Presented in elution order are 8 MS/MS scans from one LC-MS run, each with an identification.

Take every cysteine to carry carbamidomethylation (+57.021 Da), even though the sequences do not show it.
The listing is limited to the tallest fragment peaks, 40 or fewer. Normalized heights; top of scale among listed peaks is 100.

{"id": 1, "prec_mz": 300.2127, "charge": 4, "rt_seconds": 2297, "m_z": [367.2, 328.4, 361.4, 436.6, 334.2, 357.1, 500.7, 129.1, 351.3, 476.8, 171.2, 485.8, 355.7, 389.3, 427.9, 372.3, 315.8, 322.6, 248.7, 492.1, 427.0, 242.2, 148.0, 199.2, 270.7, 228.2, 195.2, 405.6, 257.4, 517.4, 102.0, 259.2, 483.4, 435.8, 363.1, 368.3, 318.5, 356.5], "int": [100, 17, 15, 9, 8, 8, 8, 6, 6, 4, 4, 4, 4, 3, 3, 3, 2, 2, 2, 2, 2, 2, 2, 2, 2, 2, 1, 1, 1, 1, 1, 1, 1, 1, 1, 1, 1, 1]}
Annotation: 389.3 y3 | 315.8 y5 2+ | 436.6 y7 2+ | 500.7 y8 2+ | 334.2 y8 3+ | 367.2 y9 3+ | 171.2 a2 | 361.4 y9-H2O 3+ or y9-NH3 3+
Likeliest peptide: VVKKLLKLKE
Confidence: very high, 99%

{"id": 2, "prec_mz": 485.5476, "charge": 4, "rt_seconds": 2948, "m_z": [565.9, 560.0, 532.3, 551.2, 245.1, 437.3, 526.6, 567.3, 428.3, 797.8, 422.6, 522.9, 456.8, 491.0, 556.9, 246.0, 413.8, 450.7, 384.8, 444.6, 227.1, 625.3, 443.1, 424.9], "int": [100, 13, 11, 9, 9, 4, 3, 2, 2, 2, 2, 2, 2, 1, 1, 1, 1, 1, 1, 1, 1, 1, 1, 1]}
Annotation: 245.1 y2 | 526.6 b10 2+ | 532.3 b15 3+ | 565.9 b16 3+ | 551.2 b5-H2O
Likeliest peptide: ALQKKAKVIAVSRSLTPE
Confidence: high, 90%

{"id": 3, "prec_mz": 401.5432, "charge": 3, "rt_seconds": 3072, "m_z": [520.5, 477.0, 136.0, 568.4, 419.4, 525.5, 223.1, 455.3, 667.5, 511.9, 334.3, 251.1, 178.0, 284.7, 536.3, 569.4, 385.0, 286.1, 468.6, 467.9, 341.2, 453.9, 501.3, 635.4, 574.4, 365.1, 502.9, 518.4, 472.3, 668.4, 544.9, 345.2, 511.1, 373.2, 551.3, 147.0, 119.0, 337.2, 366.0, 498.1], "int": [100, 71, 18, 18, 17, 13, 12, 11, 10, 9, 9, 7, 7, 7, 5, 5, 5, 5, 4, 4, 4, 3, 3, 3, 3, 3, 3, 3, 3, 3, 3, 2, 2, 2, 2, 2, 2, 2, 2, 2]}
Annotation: 341.2 y3 | 455.3 y4 | 568.4 y5 | 284.7 y5 2+ | 667.5 y6 | 334.3 y6 2+ | 419.4 y8 2+ | 477.0 y9 2+ | 520.5 y10 2+ | 251.1 b2 | 536.3 b5 | 635.4 b6 | 223.1 a2 | 569.4 y5 M+1 | 668.4 y6 M+1
Likeliest peptide: YSDGLVLNHGK
Confidence: very high, 99%

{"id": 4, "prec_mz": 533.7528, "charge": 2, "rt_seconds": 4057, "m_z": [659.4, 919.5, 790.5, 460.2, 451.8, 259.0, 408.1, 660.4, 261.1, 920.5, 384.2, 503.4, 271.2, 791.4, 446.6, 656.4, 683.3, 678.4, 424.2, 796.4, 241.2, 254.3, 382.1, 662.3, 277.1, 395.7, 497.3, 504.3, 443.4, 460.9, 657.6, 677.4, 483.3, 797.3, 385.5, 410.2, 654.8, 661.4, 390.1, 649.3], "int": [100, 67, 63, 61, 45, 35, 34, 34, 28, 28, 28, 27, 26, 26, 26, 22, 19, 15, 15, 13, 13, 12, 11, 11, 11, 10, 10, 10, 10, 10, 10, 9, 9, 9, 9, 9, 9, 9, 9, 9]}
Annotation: 277.1 y2 | 408.1 y3 | 683.3 y5 | 796.4 y6 | 271.2 b2 | 384.2 b3 | 659.4 b5 | 790.5 b6 | 395.7 b6 2+ | 919.5 b7 | 460.2 b7 2+ | 390.1 y3-H2O | 660.4 b5 M+1 | 791.4 b6 M+1 | 920.5 b7 M+1
Likeliest peptide: NRIFQMEE
Confidence: very high, 99%

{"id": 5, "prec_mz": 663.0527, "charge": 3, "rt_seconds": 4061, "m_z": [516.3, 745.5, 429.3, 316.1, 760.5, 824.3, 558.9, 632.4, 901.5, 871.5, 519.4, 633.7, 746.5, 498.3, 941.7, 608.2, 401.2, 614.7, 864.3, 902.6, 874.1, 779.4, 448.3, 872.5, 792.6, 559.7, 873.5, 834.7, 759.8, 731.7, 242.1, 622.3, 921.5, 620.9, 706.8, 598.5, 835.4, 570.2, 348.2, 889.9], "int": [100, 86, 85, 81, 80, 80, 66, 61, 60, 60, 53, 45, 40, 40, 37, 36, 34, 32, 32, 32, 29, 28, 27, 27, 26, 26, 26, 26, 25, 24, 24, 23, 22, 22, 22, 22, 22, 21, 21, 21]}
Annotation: 448.3 y4 | 519.4 y5 | 632.4 y6 | 745.5 y7 | 901.5 y9 | 558.9 y11 2+ | 759.8 y15 2+ | 824.3 y16 2+ | 242.1 b3 | 871.5 b9 | 622.3 b13 2+ | 834.7 b17 2+ | 746.5 y7 M+1 | 872.5 b9 M+1 | 902.6 y9 M+1
Likeliest peptide: GAIVKSISDSKGVLIAKTAE
Confidence: very high, 99%

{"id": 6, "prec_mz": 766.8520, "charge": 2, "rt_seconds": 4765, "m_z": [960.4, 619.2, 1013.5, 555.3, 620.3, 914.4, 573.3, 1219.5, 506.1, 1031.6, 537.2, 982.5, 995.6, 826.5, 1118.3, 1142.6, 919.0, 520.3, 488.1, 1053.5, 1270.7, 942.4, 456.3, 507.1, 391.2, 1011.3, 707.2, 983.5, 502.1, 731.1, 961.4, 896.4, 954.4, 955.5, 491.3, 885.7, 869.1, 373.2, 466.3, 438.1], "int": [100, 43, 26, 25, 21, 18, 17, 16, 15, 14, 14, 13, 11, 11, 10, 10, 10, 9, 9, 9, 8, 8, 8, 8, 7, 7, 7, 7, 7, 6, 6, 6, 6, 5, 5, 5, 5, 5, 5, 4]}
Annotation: 391.2 y3 | 520.3 y4 | 619.2 y5 | 960.4 y8 | 1031.6 y9 | 1118.3 y10 | 1219.5 y11 | 573.3 b6 | 914.4 b9 | 1013.5 b10 | 1142.6 b11 | 1270.7 b12 | 373.2 y3-H2O | 942.4 y8-H2O | 555.3 b6-H2O | 896.4 b9-H2O | 995.6 b10-H2O | 620.3 y5 M+1 | 961.4 y8 M+1
Likeliest peptide: VTITSAPDEVEQDE
Confidence: very high, 99%

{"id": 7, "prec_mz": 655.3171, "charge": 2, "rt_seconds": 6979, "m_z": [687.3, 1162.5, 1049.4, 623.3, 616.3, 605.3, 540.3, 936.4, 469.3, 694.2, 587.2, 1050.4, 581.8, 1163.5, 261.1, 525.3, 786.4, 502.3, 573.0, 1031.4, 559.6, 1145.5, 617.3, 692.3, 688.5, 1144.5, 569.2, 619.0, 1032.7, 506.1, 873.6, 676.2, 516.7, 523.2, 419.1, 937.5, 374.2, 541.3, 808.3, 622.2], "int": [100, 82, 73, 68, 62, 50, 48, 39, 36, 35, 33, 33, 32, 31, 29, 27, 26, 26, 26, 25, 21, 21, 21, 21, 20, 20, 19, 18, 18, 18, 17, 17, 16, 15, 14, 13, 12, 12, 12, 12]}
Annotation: 261.1 y2 | 374.2 y3 | 502.3 y4 | 616.3 y5 | 687.3 y6 | 786.4 y7 | 873.6 y8 | 623.3 b6 | 694.2 b7 | 808.3 b8 | 936.4 b9 | 1049.4 b10 | 1162.5 b11 | 419.1 b4-H2O | 506.1 b5-H2O | 605.3 b6-H2O | 1031.4 b10-H2O | 1144.5 b11-H2O | 1145.5 b11-NH3 | 617.3 y5 M+1 | 688.5 y6 M+1 | 937.5 b9 M+1 | 1050.4 b10 M+1 | 1163.5 b11 M+1
Likeliest peptide: DFSSSVANQLLE
Confidence: very high, 99%

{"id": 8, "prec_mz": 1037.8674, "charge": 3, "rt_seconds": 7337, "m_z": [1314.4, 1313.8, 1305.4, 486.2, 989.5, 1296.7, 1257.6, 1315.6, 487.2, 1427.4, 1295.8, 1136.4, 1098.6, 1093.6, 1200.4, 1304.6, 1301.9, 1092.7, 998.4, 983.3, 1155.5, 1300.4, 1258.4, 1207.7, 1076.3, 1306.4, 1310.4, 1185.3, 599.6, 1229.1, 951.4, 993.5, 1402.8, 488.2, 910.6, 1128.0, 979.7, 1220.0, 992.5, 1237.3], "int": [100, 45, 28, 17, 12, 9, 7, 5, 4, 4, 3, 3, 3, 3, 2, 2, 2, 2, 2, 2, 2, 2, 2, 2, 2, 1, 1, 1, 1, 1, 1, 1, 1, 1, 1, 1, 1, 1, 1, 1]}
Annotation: 486.2 y4 | 1092.7 y20 2+ | 1136.4 b22 2+ | 1200.4 b23 2+ | 1257.6 b24 2+ | 1313.8 b25 2+ | 989.5 y18-H2O 2+ | 1304.6 b25-H2O 2+ | 487.2 y4 M+1
Likeliest peptide: TSAAYYSALTSDSTPSILALTRQNLPQLE
Confidence: high, 90%

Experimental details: organism=Schizosaccharomyces pombe OY26. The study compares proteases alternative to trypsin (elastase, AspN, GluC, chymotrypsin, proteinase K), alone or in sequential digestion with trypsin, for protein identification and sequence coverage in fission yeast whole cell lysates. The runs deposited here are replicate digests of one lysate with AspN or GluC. The sample: strain: oy26; material: whole cell lysate; extract: in-gel digest with GluC. Enzyme: Glu-C. Fragmentation by CID; spectra measured on LTQ Orbitrap Elite. MS2 resolution: low (0.5 m/z tolerance).